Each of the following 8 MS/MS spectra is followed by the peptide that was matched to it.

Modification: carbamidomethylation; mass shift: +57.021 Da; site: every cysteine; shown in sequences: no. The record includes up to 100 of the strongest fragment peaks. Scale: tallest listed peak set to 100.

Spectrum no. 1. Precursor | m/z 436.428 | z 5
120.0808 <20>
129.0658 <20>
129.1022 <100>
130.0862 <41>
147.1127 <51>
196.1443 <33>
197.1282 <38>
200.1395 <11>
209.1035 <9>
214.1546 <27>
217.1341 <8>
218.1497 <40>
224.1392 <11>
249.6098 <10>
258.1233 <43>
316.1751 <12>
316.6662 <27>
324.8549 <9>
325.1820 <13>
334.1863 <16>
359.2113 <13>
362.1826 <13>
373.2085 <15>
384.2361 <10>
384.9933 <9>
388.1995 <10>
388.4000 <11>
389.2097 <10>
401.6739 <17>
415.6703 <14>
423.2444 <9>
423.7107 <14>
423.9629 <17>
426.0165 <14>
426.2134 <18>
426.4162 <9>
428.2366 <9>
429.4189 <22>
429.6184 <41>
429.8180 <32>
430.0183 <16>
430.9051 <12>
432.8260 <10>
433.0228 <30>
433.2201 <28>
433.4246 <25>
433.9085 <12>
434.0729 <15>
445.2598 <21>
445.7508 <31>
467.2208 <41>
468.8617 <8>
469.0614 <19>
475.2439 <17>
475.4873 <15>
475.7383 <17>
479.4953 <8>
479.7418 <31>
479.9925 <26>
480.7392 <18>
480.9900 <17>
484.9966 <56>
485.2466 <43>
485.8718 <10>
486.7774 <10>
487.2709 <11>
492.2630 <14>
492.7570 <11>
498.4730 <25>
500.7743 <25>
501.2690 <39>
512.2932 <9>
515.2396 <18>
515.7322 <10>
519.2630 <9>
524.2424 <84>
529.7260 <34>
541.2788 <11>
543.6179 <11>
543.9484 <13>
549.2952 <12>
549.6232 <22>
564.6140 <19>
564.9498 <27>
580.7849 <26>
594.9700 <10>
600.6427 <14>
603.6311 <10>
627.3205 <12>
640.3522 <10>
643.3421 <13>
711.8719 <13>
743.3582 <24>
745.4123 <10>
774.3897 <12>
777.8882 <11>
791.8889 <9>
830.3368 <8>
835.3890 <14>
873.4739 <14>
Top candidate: QIHNRIQQLNFRDCHAK - 99%
PTMs: only the fixed ones
Elemental formula: C92H148N34O26S
Explained intensity: 45%
Backbone bonds with an ion: 10 of 16
Observed mass: 2177.104 Da
Stretches of unproven order: Q1-I2, N4-R5, I6-Q7, F11-D13, C14-H15
Fragment matches: 120.0808 (immonium F), 129.1022 (y(1)-H2O), 130.0862 (y(1)-NH3), 147.1127 (y(1)), 200.1395 (y(2)-H2O), 214.1546 (a(2)), 218.1497 (y(2)), 224.1392 (b(2)-H2O), 249.6098 (y(4)-NH3++), 258.1233 (y(4)++), 316.1751 (b(5)-H2O++), 316.6662 (b(5)-NH3++), 325.1820 (b(5)++), 362.1826 (b(3)-NH3), 373.2085 (b(6)-NH3++), 384.2361 (internal-NRI), 388.1995 (y(15)^5), 388.4000 (y(15)^5 isotope), 432.8260 (parent-H2O^5), 433.0228 (parent-NH3^5), 433.2201 (parent-NH3^5 isotope), 433.4246 (parent-NH3^5 2nd isotope), 445.7508 (b(7)++), 467.2208 (y(7)++), 475.2439 (b(4)-H2O), 500.7743 (b(8)-H2O++), 501.2690 (b(8)-NH3++), 512.2932 (internal-NRIQ), 515.2396 (y(4)), 515.7322 (y(8)-NH3++), 524.2424 (y(8)++), 580.7849 (y(9)++), 600.6427 (y(14)+++), 745.4123 (b(6)-NH3), 873.4739 (b(7)-NH3)

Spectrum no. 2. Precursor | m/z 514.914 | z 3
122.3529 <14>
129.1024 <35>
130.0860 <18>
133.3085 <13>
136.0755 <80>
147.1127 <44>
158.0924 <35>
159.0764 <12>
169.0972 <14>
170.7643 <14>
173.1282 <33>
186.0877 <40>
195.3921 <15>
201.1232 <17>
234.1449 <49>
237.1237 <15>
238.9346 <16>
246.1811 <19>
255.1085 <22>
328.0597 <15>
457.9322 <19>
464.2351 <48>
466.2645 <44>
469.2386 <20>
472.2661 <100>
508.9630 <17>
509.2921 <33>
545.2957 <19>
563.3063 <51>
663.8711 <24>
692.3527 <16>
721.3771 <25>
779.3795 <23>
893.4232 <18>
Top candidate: NASITYNSEVTESK - 99%
PTMs: none
Elemental formula: C64H103N17O27
Explained intensity: 59%
Backbone bonds with an ion: 8 of 13
Observed mass: 1541.720 Da
Stretches of unproven order: N1-A2, S3-Y6, T11-E12
Fragment matches: 129.1024 (y(1)-H2O), 130.0860 (y(1)-NH3), 136.0755 (immonium Y), 147.1127 (y(1)), 158.0924 (a(2)), 159.0764 (internal-AS), 173.1282 (internal-SI-CO), 186.0877 (b(2)), 201.1232 (internal-SI), 234.1449 (y(2)), 255.1085 (b(3)-H2O), 464.2351 (y(4)), 469.2386 (b(5)-H2O), 545.2957 (y(5)-H2O), 563.3063 (y(5)), 692.3527 (y(6)), 779.3795 (y(7)), 893.4232 (y(8))

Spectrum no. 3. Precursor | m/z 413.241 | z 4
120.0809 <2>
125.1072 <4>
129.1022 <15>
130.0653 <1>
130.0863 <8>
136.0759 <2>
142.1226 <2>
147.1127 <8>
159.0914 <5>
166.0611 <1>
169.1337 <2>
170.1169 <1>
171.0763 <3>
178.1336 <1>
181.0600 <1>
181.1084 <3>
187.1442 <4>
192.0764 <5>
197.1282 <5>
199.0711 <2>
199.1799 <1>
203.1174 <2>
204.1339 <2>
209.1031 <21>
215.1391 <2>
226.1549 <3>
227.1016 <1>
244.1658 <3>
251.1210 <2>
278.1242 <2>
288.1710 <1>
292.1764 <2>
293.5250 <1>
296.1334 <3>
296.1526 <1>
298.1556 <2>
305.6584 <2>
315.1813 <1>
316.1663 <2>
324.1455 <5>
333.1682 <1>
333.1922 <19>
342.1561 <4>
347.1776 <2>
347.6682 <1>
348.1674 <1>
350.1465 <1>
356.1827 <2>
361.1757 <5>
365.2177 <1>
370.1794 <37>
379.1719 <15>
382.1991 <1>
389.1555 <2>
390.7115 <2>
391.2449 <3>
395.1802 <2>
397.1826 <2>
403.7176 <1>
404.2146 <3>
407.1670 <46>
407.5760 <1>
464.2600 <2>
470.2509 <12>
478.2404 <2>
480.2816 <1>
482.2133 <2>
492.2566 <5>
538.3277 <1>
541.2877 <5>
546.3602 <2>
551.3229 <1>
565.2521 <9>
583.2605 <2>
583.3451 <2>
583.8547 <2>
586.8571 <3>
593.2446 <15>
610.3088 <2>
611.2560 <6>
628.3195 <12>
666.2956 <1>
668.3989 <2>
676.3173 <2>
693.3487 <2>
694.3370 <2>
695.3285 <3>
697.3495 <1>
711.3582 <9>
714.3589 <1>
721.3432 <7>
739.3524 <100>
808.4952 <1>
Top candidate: KPDHPPVAPKPELPK - 90%
PTMs: none
Elemental formula: C77H124N20O20
Explained intensity: 12%
Backbone bonds with an ion: 8 of 14
Observed mass: 1648.935 Da
Stretches of unproven order: K1-P2, D3-H4, P6-A8, P11-L13
Fragment matches: 129.1022 (y(1)-H2O), 130.0863 (y(1)-NH3), 147.1127 (y(1)), 226.1549 (b(2)), 244.1658 (y(2)), 292.1764 (y(5)++), 470.2509 (b(9)++), 478.2404 (b(4)), 538.3277 (y(10)++), 583.3451 (y(5)), 586.8571 (y(11)++), 808.4952 (y(7))

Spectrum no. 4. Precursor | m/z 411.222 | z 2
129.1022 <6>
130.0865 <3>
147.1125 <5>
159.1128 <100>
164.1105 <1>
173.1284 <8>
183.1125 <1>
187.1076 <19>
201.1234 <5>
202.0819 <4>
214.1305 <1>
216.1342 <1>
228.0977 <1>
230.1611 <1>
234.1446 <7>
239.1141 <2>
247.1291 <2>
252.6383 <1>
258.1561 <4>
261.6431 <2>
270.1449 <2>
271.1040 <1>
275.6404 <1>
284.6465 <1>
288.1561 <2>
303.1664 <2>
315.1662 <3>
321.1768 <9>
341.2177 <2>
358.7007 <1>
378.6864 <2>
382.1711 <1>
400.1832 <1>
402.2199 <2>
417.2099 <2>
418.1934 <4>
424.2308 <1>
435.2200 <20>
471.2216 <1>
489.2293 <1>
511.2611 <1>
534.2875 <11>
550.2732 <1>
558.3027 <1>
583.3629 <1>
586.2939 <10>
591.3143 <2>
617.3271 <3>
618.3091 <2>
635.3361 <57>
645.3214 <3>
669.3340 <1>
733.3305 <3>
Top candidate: SVTVNSSK - 99%
PTMs: none
Elemental formula: C33H60N10O14
Explained intensity: 84%
Backbone bonds with an ion: 6 of 7
Observed mass: 820.429 Da
Stretches of unproven order: S1-V2
Fragment matches: 129.1022 (y(1)-H2O), 130.0865 (y(1)-NH3), 147.1125 (y(1)), 159.1128 (a(2)), 173.1284 (internal-VT-CO), 183.1125 (internal-VT-H2O), 187.1076 (b(2)), 201.1234 (internal-VT), 202.0819 (internal-NS), 216.1342 (y(2)-H2O), 234.1446 (y(2)), 270.1449 (b(3)-H2O), 288.1561 (b(3)), 303.1664 (y(3)-H2O), 315.1662 (internal-TVN), 321.1768 (y(3)), 358.7007 (y(7)-H2O++), 402.2199 (parent-H2O++), 417.2099 (y(4)-H2O), 418.1934 (y(4)-NH3), 435.2200 (y(4)), 534.2875 (y(5)), 617.3271 (y(6)-H2O), 618.3091 (y(6)-NH3), 635.3361 (y(6))

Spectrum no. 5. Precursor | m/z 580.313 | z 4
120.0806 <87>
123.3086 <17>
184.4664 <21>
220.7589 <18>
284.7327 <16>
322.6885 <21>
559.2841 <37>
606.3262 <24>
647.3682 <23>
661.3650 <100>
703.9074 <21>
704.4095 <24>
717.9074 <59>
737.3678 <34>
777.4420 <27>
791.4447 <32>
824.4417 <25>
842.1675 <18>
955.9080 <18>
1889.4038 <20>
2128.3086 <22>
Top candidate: VSRSELPGRPLELFMCSVLK - 90%
PTMs: only the fixed ones
Elemental formula: C102H172N28O29S2
Explained intensity: 56%
Backbone bonds with an ion: 5 of 19
Observed mass: 2317.223 Da
Stretches of unproven order: V1-E5, L6-E12, C16-K20
Fragment matches: 120.0806 (immonium F), 559.2841 (b(5)), 606.3262 (y(5)), 661.3650 (b(12)++), 717.9074 (b(13)++), 737.3678 (y(6)), 791.4447 (b(14)++)

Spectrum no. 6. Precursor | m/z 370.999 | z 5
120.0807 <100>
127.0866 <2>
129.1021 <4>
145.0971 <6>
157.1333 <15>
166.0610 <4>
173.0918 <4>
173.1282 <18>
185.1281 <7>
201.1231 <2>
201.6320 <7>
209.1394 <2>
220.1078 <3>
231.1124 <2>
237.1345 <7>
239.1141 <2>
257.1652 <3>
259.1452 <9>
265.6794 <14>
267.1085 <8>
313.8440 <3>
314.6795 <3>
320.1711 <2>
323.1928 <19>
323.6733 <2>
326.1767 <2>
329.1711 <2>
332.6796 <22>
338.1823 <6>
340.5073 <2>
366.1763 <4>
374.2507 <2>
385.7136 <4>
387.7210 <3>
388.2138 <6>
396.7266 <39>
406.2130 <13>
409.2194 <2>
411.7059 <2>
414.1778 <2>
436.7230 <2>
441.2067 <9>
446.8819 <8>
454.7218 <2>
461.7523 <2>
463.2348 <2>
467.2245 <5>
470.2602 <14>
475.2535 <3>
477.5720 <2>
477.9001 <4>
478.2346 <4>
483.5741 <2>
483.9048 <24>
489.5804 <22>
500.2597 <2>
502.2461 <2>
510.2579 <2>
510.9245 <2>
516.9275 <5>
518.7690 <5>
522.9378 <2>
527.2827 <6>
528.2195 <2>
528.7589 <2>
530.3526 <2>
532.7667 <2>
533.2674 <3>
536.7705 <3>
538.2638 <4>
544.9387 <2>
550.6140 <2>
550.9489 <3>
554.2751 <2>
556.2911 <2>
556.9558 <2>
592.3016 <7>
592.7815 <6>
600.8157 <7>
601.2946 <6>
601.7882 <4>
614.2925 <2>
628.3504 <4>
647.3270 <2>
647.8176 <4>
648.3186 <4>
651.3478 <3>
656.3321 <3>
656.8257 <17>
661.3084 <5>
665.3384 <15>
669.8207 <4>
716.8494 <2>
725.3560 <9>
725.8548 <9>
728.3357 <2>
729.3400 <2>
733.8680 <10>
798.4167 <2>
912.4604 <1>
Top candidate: LATVHEFNFFDRARK - 99%
PTMs: none
Elemental formula: C85H127N25O22
Explained intensity: 68%
Backbone bonds with an ion: 11 of 14
Observed mass: 1849.959 Da
Stretches of unproven order: L1-A2, T3-V4, R14-K15
Fragment matches: 120.0807 (immonium F), 129.1021 (y(1)-H2O), 145.0971 (internal-AT-CO), 157.1333 (a(2)), 173.0918 (internal-AT), 173.1282 (internal-TV-CO), 185.1281 (b(2)), 201.1231 (internal-TV), 209.1394 (internal-VH-CO), 237.1345 (internal-VH), 239.1141 (internal-HE-CO), 257.1652 (y(4)-NH3++), 265.6794 (y(4)++), 267.1085 (internal-HE), 313.8440 (y(7)+++), 314.6795 (y(5)-NH3++), 320.1711 (internal-TVH-H2O), 323.1928 (y(5)++), 326.1767 (b(6)++), 338.1823 (internal-TVH), 366.1763 (internal-VHE), 374.2507 (y(3)), 387.7210 (y(6)-H2O++), 388.2138 (y(6)-NH3++), 396.7266 (y(6)++), 409.2194 (internal-ATVH), 414.1778 (internal-HEF), 461.7523 (y(7)-NH3++), 467.2245 (internal-TVHE), 470.2602 (y(7)++), 489.5804 (y(11)+++), 516.9275 (b(13)+++), 518.7690 (y(8)-NH3++), 527.2827 (y(8)++), 528.2195 (internal-HEFN), 530.3526 (y(4)), 556.2911 (y(13)+++), 592.3016 (y(9)-NH3++), 600.8157 (y(9)++), 628.3504 (y(5)-NH3), 651.3478 (b(6)), 656.3321 (y(10)-H2O++), 656.8257 (y(10)-NH3++), 661.3084 (b(11)++), 665.3384 (y(10)++), 725.3560 (y(11)-NH3++), 725.8548 (y(11)-NH3++ isotope), 733.8680 (y(11)++), 798.4167 (b(7)), 912.4604 (b(8))

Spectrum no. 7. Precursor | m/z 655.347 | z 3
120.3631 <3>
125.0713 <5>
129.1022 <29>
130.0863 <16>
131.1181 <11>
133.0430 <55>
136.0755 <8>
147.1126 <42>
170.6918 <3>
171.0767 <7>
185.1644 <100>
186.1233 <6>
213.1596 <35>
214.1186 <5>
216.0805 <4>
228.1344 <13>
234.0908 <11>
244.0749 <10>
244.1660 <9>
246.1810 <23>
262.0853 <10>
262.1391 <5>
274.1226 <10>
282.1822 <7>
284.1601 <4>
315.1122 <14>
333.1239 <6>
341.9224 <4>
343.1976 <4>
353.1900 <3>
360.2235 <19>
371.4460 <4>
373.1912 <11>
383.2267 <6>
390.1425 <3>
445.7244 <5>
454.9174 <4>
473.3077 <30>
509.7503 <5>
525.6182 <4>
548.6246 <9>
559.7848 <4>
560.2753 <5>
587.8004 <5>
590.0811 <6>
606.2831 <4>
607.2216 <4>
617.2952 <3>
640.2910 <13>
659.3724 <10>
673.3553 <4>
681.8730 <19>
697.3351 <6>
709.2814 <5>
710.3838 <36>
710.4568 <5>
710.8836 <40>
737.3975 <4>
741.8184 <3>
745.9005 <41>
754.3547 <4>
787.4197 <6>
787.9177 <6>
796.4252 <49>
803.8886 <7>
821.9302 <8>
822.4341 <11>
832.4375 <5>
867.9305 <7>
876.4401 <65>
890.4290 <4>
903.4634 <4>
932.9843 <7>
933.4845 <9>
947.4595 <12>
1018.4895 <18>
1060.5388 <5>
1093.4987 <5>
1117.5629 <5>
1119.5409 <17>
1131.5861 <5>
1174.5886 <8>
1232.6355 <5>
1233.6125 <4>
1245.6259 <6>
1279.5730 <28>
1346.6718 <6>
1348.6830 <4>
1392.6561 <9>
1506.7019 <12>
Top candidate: VLCTAGPTSRYVADINVK - 99%
PTMs: only the fixed ones
Elemental formula: C85H142N24O27S
Explained intensity: 68%
Backbone bonds with an ion: 11 of 17
Observed mass: 1963.019 Da
Stretches of unproven order: P7-V12, A13-D14
Fragment matches: 129.1022 (y(1)-H2O), 130.0863 (y(1)-NH3), 133.0430 (immonium C(cam)), 136.0755 (immonium Y), 147.1126 (y(1)), 185.1644 (a(2)), 186.1233 (internal-NV-CO), 213.1596 (b(2)), 214.1186 (internal-NV), 228.1344 (internal-IN), 234.0908 (internal-CT-CO), 244.0749 (internal-CT-H2O), 246.1810 (y(2)), 262.0853 (internal-CT), 274.1226 (internal-LC), 315.1122 (internal-CTA-H2O), 333.1239 (internal-CTA), 343.1976 (y(3)-NH3), 360.2235 (y(3)), 373.1912 (b(3)), 390.1425 (internal-CTAG), 473.3077 (y(4)), 659.3724 (y(6)), 673.3553 (y(12)-NH3++), 681.8730 (y(12)++), 710.3838 (y(13)++), 710.8836 (y(13)++ isotope), 745.9005 (y(14)++), 787.4197 (y(15)-H2O++), 787.9177 (y(15)-NH3++), 796.4252 (y(15)++), 867.9305 (y(16)-NH3++), 876.4401 (y(16)++), 932.9843 (y(17)++), 933.4845 (y(17)++ isotope)

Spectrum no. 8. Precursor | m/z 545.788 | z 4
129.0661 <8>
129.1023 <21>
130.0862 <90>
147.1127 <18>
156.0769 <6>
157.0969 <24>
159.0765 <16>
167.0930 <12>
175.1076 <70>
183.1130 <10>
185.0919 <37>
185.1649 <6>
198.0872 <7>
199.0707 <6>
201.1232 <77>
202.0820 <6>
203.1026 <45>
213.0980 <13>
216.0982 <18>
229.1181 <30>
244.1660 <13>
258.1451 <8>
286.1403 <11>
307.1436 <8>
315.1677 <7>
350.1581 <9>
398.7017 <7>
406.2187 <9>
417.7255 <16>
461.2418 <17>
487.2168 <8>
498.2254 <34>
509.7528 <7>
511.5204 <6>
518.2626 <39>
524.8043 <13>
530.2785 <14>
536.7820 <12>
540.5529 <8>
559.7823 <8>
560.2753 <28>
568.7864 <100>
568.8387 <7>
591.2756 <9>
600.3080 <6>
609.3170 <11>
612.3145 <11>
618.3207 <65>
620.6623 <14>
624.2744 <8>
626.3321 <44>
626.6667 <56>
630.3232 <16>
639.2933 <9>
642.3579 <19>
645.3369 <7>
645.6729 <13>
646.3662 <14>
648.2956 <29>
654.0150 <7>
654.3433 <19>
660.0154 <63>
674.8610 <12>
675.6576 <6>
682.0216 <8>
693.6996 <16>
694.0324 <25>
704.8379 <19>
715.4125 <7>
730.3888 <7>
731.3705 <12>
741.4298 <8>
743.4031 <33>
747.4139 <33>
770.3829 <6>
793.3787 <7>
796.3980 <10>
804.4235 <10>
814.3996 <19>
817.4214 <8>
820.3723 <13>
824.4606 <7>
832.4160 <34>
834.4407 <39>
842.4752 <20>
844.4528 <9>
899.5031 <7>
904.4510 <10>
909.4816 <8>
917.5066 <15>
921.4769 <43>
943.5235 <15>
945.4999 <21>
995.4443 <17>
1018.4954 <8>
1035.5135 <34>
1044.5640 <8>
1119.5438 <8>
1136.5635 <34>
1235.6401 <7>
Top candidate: TTTPRSSTIVTNSSTSRQQK - 99%
PTMs: none
Elemental formula: C87H154N30O35
Explained intensity: 68%
Backbone bonds with an ion: 13 of 19
Observed mass: 2179.123 Da
Stretches of unproven order: P4-S7, S16-Q19
Fragment matches: 129.1023 (y(1)-H2O), 130.0862 (y(1)-NH3), 147.1127 (y(1)), 175.1076 (a(2)), 183.1130 (internal-VT-H2O), 185.0919 (b(2)-H2O), 198.0872 (internal-TN-H2O), 201.1232 (internal-VT), 202.0820 (internal-NS), 203.1026 (b(2)), 216.0982 (internal-TN), 258.1451 (y(2)-NH3), 286.1403 (b(3)-H2O), 315.1677 (y(5)-NH3++), 417.7255 (y(7)++), 461.2418 (y(8)++), 509.7528 (y(9)-NH3++), 518.2626 (y(9)++), 559.7823 (y(10)-H2O++), 560.2753 (y(10)-NH3++), 568.7864 (y(10)++), 609.3170 (y(11)-H2O++), 618.3207 (y(11)++), 626.3321 (y(17)+++), 626.6667 (y(17)+++ isotope), 642.3579 (internal-PRSSTI), 646.3662 (y(5)), 660.0154 (y(18)+++), 674.8610 (y(12)++), 693.6996 (y(19)+++), 694.0324 (y(19)+++ isotope), 730.3888 (y(6)-NH3), 731.3705 (b(7)), 747.4139 (y(6)), 804.4235 (a(8)), 814.3996 (b(8)-H2O), 817.4214 (y(7)-NH3), 832.4160 (b(8)), 834.4407 (y(7)), 904.4510 (y(8)-NH3), 917.5066 (a(9)), 921.4769 (y(8)), 945.4999 (b(9)), 1018.4954 (y(9)-NH3), 1035.5135 (y(9)), 1044.5640 (b(10)), 1119.5438 (y(10)-NH3), 1136.5635 (y(10)), 1235.6401 (y(11))

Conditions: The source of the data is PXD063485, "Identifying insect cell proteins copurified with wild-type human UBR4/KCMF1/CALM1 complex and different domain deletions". Sample: Trichoplusia ni. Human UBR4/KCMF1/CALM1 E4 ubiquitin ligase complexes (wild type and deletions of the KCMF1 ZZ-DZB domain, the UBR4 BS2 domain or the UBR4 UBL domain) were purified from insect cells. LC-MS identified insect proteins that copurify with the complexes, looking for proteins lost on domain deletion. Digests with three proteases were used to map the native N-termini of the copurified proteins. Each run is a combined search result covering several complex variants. Sample conditions: strain: High Five cells; material: purified recombinant human UBR4/KCMF1/CALM1 complex with copurified insect proteins; extract: HisTrap affinity and size-exclusion purification. Cleaved with trypsin. The spectra come from Orbitrap Exploris 480, and fragmentation was by HCD.